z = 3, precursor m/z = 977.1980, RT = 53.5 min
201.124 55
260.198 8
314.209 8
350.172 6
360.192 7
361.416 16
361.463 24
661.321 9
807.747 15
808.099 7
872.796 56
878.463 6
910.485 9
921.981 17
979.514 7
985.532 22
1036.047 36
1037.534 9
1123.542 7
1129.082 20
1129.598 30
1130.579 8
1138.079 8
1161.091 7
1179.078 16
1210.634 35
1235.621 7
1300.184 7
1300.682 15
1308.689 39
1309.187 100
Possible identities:
1. SLLPVYK[+58.0055]DLSGNEESKRPENLEILK	40%
Ion assignments:
201.124  b2
260.198  y2
314.209  b3
360.192  int(PVY)
661.321  int(PVYK[+58.0055]D)
872.796  y22^3+
878.463  y15^2+
910.485  y23^3+
921.981  y16^2+
979.514  b17-NH3^2+
1036.047  y18^2+
1129.082  y19^2+
1210.634  y20^2+
1300.184  y22-NH3^2+
1300.682  y22-NH3^2+ isotope
1308.689  y22^2+
1309.187  y22^2+ isotope

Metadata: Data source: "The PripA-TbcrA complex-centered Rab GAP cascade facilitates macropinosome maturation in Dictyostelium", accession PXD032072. The biological material was derived from Dictyostelium discoideum. Digestion of the proteins employed trypsin. Fragment spectra were generated by HCD and measured on Q Exactive.